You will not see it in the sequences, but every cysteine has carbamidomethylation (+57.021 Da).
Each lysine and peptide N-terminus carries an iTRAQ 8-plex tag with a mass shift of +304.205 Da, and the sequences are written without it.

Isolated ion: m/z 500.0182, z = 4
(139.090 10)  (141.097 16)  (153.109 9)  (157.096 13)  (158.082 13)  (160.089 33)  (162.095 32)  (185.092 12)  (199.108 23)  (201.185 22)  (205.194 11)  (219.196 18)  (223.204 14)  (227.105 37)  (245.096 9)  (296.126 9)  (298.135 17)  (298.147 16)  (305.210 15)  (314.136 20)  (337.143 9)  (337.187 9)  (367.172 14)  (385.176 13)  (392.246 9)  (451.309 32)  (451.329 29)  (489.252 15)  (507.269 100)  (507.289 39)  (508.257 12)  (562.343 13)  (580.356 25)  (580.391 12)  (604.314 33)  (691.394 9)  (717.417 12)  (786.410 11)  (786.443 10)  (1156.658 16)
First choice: SDPLSPEASTQEK, probability 90%
PTMs: only the fixed ones; Formula: C71[13C]14H141N21[15N]2O31; Monoisotopic mass: 1996.0574 Da; Mass error: -6.9 ppm; Matched intensity: 35%; Backbone bonds with an ion: 6 of 12; Protein match: Very long-chain specific acyl-CoA dehydrogenase, mitochondrial (ACADVL, A0ABI7XNW4); Position in protein: 52-64; Organism: Felis catus; Precursor neutral mass: 1996.044 Da; Stretches of unproven order: S5-Q11
Annotation: [(451.309, "y1+"), (580.356, "y2+"), (392.246, "b1+"), (507.269, "b2+"), (604.314, "b3+"), (717.417, "b4+"), (562.343, "y2-H2O+"), (691.394, "y3-NH3+"), (489.252, "b2-H2O+"), (786.443, "b5-H2O+"), (305.210, "intact tag")]

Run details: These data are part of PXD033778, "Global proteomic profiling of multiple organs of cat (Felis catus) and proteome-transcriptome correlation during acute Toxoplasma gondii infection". The sample was sourced from Felis catus. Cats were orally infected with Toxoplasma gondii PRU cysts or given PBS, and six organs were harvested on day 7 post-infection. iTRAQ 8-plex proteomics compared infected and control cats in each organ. Protease used: trypsin. MS used: TripleTOF 5600.